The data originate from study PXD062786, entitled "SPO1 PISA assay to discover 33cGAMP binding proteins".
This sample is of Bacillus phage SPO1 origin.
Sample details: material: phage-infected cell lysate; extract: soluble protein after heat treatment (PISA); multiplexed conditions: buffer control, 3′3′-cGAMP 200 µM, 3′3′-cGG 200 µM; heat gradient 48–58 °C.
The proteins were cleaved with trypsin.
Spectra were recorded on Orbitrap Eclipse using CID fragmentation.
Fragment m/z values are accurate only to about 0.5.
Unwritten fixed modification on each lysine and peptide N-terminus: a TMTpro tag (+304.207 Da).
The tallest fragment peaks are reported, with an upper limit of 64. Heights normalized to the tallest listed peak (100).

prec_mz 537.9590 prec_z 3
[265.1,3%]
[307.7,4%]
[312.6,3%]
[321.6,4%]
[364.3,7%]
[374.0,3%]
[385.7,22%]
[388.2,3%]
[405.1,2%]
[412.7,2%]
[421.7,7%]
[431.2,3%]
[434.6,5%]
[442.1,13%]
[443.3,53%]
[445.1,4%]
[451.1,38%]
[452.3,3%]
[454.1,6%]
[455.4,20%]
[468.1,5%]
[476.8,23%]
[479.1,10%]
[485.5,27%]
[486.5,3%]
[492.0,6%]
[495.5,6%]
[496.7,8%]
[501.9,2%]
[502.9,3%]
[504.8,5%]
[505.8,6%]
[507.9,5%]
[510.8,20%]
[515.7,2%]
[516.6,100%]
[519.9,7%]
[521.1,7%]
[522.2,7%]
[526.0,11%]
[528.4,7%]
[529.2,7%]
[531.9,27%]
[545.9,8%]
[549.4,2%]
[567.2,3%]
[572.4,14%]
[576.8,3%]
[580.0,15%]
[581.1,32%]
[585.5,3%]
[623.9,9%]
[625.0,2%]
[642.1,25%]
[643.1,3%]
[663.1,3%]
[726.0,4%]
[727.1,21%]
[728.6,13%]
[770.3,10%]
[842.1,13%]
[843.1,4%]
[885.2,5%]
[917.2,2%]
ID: HSIQDM[+15.9949]EK - 99%
Modified residues: oxidation on M6
Theoretical neutral mass: 1610.8583 Da
Share of listed intensity explained: 60%
Stretches of unproven order: none
Ions assigned:
b(4)(2+): 385.7
y(4)(2+): 421.7
b(1): 442.1
b(5)(2+): 443.3
y(1): 451.1
y(1)+i: 452.3
y(5)(2+): 485.5
b(6)(2+): 516.6
b(2): 529.2
parent-18(3+): 531.9
y(2): 580.0
b(7)(2+): 581.1
b(3): 642.1
b(3)+i: 643.1
y(3): 727.1
b(4): 770.3
y(4): 842.1
y(4)+i: 843.1
b(5): 885.2